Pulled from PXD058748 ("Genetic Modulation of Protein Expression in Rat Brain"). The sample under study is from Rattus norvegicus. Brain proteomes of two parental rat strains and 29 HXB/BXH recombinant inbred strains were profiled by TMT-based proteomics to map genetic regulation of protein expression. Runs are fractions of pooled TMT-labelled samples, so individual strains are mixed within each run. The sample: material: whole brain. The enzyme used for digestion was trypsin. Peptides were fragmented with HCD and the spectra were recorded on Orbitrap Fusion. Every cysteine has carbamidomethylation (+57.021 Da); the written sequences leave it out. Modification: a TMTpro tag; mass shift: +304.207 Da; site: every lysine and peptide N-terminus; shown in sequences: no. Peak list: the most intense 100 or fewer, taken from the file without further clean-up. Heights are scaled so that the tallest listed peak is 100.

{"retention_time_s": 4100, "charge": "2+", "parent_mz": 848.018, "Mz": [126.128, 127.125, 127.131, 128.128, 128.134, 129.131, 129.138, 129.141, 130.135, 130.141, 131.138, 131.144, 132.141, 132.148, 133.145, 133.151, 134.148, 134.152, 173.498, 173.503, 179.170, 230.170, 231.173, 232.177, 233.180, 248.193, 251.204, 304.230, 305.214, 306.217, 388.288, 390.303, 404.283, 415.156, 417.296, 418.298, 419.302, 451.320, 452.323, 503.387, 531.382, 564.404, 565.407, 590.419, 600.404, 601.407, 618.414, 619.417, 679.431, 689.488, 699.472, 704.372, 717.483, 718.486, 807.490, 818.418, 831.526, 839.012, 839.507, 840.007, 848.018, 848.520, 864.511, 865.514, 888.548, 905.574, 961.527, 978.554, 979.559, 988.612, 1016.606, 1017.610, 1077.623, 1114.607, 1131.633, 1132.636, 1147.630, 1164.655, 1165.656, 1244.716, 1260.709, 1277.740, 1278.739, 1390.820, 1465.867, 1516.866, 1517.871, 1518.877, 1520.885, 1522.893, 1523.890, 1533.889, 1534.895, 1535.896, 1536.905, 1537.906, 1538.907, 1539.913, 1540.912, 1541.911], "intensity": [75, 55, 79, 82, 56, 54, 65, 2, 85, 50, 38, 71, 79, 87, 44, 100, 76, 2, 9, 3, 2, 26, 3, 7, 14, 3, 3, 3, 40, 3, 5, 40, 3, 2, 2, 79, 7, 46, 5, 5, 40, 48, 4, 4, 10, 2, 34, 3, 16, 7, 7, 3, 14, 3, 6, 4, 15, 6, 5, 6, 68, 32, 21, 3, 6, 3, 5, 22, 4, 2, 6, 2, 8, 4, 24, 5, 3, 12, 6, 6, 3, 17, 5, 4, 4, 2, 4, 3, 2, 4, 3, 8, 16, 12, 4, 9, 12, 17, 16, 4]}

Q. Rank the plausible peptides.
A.
- ILSVNGQDLK - high

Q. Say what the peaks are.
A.
y1	451.32
y2	564.40
y3	679.43
y4	807.49
y5	864.51
y6	978.55
y7	1077.62
y8	1164.66
y9	1277.74
b1	418.30
b2	531.38
b3	618.41
b4	717.48
b5	831.53
b6	888.55
b7	1016.61
b8	1131.63
b9	1244.72
y6-NH3	961.53
y8-NH3	1147.63
y9-NH3	1260.71
b3-H2O	600.40
b4-H2O	699.47
b8-NH3	1114.61
a1	390.30
a2	503.39
a3	590.42
a4	689.49
a7	988.61
prec-H2O²⁺	839.01
prec²⁺	848.02
internal NGQD	415.16
tag ion	305.21
reporter ion	126.13
reporter ion	127.13
reporter ion	127.13
reporter ion	128.13
reporter ion	128.13
reporter ion	129.13
reporter ion	129.14
reporter ion	129.14
reporter ion	130.14
reporter ion	130.14
reporter ion	131.14
reporter ion	131.14
reporter ion	132.14
reporter ion	132.15
reporter ion	133.15
reporter ion	133.15
reporter ion	134.15
reporter ion	134.15
tag ion isotope	306.22
b1 isotope	419.30
y1 isotope	452.32
y2 isotope	565.41
b3-H2O isotope	601.41
b3 isotope	619.42
b4 isotope	718.49
prec-H2O²⁺ isotope	839.51
prec-H2O²⁺ 2nd isotope	840.01
prec²⁺ isotope	848.52
y5 isotope	865.51
y6 isotope	979.56
b7 isotope	1017.61
b8 isotope	1132.64
y8 isotope	1165.66
y9 isotope	1278.74

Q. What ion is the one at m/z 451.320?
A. Assignment for m/z 451.320: y1, i.e. the last residue (K), charge 1+.

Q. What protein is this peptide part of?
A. Synaptojanin-2-binding protein (Synj2bp, Q9WVJ4), residues 65 to 74.